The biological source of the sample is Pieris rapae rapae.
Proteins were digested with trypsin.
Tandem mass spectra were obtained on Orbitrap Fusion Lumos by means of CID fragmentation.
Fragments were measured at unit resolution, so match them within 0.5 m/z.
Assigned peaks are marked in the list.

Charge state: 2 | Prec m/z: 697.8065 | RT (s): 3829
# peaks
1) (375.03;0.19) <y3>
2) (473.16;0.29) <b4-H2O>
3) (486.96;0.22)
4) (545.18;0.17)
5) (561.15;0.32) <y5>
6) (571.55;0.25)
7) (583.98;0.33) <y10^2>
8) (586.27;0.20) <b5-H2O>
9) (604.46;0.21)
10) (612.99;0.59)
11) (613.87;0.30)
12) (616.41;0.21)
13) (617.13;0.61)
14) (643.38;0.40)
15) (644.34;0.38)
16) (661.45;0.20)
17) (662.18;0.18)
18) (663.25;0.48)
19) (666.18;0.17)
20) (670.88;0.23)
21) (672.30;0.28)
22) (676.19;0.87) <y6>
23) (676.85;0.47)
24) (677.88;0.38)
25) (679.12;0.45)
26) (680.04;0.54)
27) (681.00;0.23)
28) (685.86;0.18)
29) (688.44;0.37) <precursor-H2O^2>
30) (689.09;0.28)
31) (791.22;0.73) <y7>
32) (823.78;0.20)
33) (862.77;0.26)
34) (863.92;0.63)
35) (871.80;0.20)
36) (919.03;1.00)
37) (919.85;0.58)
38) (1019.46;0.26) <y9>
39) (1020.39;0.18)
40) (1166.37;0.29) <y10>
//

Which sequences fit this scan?
EVFDLDDGEAER (prob. 99%)

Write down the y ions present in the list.
y3, y5, y6, y7, y9 and y10.

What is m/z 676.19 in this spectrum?
The peak at m/z 676.19 comes from y6, that is, the last 6 residues (DGEAER), charge 1+.

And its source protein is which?
Heat shock protein 83 (PIBRA_LOCUS2182, A0A9P0T332, Pieris brassicae), residues 594 to 605 (other genes whose proteins hold it: 1).

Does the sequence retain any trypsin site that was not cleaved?
Zero.